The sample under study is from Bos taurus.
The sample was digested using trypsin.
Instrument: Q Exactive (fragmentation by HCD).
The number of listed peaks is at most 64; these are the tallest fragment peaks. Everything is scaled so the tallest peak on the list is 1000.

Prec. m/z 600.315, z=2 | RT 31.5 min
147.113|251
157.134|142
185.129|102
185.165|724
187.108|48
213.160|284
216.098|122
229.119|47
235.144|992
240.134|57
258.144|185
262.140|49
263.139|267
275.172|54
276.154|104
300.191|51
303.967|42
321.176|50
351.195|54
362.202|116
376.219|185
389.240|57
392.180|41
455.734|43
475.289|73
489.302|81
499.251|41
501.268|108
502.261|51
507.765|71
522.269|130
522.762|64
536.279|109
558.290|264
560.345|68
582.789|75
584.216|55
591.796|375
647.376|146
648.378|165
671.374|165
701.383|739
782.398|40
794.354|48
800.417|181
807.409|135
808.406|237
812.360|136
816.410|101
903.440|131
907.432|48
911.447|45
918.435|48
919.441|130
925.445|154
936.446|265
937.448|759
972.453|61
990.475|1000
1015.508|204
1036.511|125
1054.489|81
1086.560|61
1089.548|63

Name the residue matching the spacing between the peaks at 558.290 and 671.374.
That is a gap of 113.084, so it matches leucine or isoleucine (L/I) (residue mass 113.084).

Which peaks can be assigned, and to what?
mz,ion
147.113,y1 +K
262.140,y2 +D
501.268,y5 +PAA
558.290,y6 +G
671.374,y7 +L
800.417,y8 +E
1015.508,y10 +SQ
185.129,b2 +LA
911.447,y9-NH3
455.734,y9-H2O++
499.251,y10-H2O++
157.134,a2
240.134,int PAA

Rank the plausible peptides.
LASQELGPAADK
Chance of being right: 99%
Close rivals: n/a

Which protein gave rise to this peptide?
BICD cargo adaptor 2 (BICD2, G3N3P0), residues 637 to 648.

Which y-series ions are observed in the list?
y1, y2, y5, y6, y7, y8 and y10.